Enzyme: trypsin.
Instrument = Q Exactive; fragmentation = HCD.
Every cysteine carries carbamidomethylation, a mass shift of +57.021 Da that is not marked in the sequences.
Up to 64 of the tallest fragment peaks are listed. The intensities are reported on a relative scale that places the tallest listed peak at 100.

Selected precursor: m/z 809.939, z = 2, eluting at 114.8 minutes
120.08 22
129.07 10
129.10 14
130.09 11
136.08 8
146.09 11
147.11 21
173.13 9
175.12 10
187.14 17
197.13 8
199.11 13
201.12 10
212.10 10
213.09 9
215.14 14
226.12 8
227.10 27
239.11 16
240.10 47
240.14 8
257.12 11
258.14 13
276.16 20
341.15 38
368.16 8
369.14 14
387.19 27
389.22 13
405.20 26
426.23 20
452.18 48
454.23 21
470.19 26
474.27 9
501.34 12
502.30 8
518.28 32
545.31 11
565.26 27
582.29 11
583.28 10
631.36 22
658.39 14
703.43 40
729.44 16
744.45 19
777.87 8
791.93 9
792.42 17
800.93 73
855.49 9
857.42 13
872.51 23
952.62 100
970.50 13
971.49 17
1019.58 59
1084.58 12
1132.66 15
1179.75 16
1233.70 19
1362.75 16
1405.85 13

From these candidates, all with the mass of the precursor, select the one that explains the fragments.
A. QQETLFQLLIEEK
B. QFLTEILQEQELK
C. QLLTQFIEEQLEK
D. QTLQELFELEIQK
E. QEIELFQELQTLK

A, sequence QQETLFQLLIEEK.

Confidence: 99%
Labelled peaks:
- imm(F), 120.08
- y1-H2O, 129.10
- y1-NH3, 130.09
- y1, 147.11
- TL-CO internal, 187.14
- TL-H2O internal, 197.13
- TL internal, 215.14
- b2-H2O, 239.11
- b2-NH3, 240.10
- b2, 257.12
- y2-H2O, 258.14
- y2, 276.16
- b3-H2O, 368.16
- b3-NH3, 369.14
- y3-H2O, 387.19
- LFQ internal, 389.22
- y3, 405.20
- b4-NH3, 470.19
- LFQL internal, 502.30
- y4, 518.28
- b5-H2O, 582.29
- b5-NH3, 583.28
- y5, 631.36
- y6, 744.45
- parent-H2O++, 800.93
- y7-NH3, 855.49
- b7-H2O, 857.42
- y7, 872.51
- b8-H2O, 970.50
- b8-NH3, 971.49
- y8, 1019.58
- b9-NH3, 1084.58
- y9, 1132.66
- y10, 1233.70
- y11, 1362.75